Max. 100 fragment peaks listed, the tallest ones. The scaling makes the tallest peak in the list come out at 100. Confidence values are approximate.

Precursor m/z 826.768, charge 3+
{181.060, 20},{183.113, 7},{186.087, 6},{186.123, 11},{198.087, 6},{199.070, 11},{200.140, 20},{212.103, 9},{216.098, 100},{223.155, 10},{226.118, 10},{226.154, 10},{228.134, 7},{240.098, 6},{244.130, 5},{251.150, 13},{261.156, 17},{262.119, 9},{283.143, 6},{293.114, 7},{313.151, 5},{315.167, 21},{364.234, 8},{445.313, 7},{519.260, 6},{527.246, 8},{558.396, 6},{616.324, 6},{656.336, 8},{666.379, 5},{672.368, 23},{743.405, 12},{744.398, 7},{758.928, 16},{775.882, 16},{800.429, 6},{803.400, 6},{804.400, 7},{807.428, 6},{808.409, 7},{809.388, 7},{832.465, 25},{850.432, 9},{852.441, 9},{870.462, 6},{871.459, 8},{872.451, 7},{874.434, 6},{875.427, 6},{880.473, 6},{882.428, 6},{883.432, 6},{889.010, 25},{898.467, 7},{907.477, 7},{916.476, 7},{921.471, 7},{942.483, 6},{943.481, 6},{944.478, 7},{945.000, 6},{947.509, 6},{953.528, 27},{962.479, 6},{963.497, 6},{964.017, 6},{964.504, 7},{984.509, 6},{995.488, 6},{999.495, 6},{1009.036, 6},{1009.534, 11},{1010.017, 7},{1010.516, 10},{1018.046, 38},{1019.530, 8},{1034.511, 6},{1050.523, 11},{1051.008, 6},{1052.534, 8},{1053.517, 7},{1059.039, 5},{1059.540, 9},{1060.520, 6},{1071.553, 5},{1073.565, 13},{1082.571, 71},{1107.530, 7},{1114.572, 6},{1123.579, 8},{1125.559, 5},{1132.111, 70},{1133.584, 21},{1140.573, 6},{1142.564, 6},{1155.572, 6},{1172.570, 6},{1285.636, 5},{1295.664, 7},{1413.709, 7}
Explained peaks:
216.098 → b2+
1082.571 → y18++
1132.111 → y19++
1018.046 → y17++
953.528 → y16++
832.465 → y14++
889.010 → y15++
315.167 → b3+
200.140 → internal QV-CO
758.928 → y13++
1073.565 → y18-H2O++
1009.534 → y17-NH3++
186.123 → internal GK
199.070 → b2-NH3+
1123.579 → y19-NH3++
445.313 → y4+
228.134 → internal QV
198.087 → b2-H2O+
947.509 → y8+
558.396 → y5+
1009.036 → y17-H2O++
945.000 → y16-NH3++
Best match: SQVEEELFSVRVQMEELGKLK
Assignment confidence: 0.99
Close rivals: none
Molecular formula: C108H180N28O36S
Explained intensity: 46%
Bond coverage: 10 of 20
Taxon: Mus musculus
Precursor neutral mass: 2477.282 Da
Order not shown by the fragments: S1-Q2, S9-Q13, M14-E16, G18-K21

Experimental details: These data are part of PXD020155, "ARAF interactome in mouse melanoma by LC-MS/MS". Material from Mus musculus was analysed. Sample conditions: strain: NRAS-mutated mouse melanoma cells; material: cultured melanoma cells; medium: HAM F-12 with 10% fetal bovine serum; extract: anti-ARAF immunoprecipitation, on-bead tryptic digest. Enzymatic digestion was performed using trypsin. Instrument: Q Exactive HF-X; fragmentation: HCD.